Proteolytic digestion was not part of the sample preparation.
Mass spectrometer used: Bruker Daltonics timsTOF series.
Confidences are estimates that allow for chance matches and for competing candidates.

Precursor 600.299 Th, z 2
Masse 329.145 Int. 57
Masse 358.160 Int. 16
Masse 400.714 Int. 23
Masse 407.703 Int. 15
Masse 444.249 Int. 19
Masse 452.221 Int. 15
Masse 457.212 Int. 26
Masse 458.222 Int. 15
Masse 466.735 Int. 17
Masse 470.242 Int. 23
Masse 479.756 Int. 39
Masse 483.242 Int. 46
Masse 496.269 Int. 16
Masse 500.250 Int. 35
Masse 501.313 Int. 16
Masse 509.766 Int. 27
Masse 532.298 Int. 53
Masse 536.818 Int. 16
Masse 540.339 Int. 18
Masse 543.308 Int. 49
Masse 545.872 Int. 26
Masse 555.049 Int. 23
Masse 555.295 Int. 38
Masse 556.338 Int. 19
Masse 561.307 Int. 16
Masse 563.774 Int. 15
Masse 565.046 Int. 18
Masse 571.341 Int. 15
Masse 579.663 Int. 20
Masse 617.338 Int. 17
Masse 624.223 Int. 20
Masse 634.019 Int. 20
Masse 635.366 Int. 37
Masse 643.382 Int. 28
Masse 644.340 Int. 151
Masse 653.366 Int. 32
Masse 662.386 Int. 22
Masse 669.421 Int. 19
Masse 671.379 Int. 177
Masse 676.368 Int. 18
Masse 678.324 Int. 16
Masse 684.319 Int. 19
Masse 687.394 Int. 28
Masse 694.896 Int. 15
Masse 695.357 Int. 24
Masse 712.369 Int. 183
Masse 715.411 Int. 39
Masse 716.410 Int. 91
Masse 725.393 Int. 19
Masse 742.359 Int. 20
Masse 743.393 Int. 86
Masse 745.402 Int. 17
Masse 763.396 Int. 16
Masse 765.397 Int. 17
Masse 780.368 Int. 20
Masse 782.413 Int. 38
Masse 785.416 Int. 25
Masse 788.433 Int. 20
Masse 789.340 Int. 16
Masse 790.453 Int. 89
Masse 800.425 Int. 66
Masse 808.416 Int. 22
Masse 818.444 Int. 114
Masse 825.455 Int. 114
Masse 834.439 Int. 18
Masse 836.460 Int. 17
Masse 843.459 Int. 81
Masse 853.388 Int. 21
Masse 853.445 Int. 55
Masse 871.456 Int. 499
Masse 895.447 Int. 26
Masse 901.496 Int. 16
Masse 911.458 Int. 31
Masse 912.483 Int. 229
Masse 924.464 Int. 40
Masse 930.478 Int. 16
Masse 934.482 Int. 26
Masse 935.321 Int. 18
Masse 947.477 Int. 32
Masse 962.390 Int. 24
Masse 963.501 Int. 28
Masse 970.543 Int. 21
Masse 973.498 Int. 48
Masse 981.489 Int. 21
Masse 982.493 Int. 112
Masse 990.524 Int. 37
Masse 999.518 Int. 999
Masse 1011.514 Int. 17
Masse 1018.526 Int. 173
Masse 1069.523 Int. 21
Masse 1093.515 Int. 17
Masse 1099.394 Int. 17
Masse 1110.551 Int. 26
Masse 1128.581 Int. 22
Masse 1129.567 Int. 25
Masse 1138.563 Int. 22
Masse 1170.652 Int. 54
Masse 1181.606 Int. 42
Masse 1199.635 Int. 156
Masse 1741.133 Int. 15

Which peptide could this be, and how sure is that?
AESSLRVQFY, almost certain, 99%

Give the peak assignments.
y2 at 329.15, SSLR internal at 444.25, y3 at 457.21, y3 13C at 458.22, y8++ at 500.25, b9++ at 509.77, b6 at 644.34, y5-NH3 at 695.36, y5 at 712.37, a7 at 715.41, b7-H2O at 725.39, b7 at 743.39, y6-NH3 at 808.42, y6 at 825.46, a8 at 843.46, b8-H2O at 853.45, b8 at 871.46, y7-NH3 at 895.45, y7 at 912.48, y8-H2O at 981.49, y8-NH3 at 982.49, a9 at 990.52, y8 at 999.52, b9 at 1018.53, y9-H2O at 1110.55, y9 at 1128.58, y9 13C at 1129.57

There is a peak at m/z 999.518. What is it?
m/z 999.518 is due to y8, that is, the last 8 residues (SSLRVQFY), charge 1+.